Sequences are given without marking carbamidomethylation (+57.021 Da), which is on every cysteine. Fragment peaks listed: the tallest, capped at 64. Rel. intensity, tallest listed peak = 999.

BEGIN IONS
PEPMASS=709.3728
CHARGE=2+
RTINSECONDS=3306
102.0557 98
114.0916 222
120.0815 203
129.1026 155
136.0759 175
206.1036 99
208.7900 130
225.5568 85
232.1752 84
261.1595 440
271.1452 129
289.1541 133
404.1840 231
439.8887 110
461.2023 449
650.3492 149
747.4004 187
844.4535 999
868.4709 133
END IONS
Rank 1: (+42.01)-VFDGIPPPYDKK (confidence 0.90)
Formula: C68H100N14O19; Intensity explained: 82%; Residues the ladder does not order: V1-F2, P8-K12
Ion assignments:
844.4535 → y7
461.2023 → b4
261.1595 → a2
404.1840 → b3
114.0916 → a1
120.0815 → immonium F
747.4004 → y6
136.0759 → immonium Y
129.1026 → y1-18
650.3492 → y5
289.1541 → b2
271.1452 → b2-18

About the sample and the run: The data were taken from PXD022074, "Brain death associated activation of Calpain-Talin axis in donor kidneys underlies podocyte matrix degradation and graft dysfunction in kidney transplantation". Sample: Homo sapiens. Sample details: run type: fraction series; material: kidney cortex biopsy, pooled; fraction: gel slice 19. Digestion was done with trypsin. MS used: Q Exactive HF.